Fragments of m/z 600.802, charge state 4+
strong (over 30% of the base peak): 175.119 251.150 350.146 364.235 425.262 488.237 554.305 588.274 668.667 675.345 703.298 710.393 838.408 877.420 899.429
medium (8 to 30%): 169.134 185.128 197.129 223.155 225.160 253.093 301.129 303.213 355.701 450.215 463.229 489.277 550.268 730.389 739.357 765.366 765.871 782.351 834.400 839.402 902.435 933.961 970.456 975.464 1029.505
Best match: AIPDHISHGTRADGFDGVEHLR (prob. 90%)
Theoretical neutral mass: 2399.1731 Da
Backbone bonds with an ion: 9 of 21
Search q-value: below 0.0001
Marked peaks:
175.119	y1
425.262	y3
554.305	y4
710.393	y6
355.701	y6^2
877.420	y16^2
933.961	y17^2
668.667	y18^3
739.357	y20^3
185.128	b2
1029.505	b10
350.146	internal PDH
463.229	internal IPDH
Likely also present: DGPPEVHVAPVDGGPSDR [z=3] - y6 588.274, y7 703.298, b9 902.435, y10 970.456

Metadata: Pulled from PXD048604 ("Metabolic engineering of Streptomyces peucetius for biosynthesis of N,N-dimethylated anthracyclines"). The biological material was derived from Streptomyces peucetius subsp. caesius. Cleavage enzyme: trypsin. Spectra from Q Exactive HF, fragmentation method HCD.